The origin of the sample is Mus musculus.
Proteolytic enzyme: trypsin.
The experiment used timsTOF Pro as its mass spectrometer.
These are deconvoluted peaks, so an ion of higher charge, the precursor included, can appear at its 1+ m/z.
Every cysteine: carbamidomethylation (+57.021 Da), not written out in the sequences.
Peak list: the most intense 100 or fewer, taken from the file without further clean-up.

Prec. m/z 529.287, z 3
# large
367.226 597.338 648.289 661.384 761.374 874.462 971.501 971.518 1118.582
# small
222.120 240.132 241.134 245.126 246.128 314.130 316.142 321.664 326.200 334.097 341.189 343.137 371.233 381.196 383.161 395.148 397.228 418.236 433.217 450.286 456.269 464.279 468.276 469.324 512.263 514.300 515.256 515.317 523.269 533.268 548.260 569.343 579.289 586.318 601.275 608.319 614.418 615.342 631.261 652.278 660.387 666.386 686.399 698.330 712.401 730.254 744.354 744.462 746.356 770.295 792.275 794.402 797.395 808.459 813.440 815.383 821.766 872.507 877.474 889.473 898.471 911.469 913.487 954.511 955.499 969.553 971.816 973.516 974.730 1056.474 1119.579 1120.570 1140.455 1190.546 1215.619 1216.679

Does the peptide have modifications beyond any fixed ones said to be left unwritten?
None.

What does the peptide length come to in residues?
13 residues.

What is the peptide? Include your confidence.
1. EKLPFPIIDDKDR: high, 99%

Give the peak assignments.
  240.132 b2-H2O
  241.134 b2-H2O iso1
  245.126 int PF
  316.142 y5-NH3++
  371.233 b3
  381.196 y6++
  418.236 y3
  468.276 b4
  515.256 y4-H2O
  533.268 y4
  597.338 b5-H2O
  608.319 y10++
  615.342 b5
  631.261 y5-NH3
  648.289 y5
  712.401 b6
  744.354 y6-NH3
  761.374 y6
  808.459 b7-NH3
  874.462 y7
  971.518 y8
  1118.582 y9
  1119.579 y9 iso1
  1215.619 y10

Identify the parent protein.
Peroxiredoxin-6 (Prdx6b, Q8BG37), residues 96 to 108.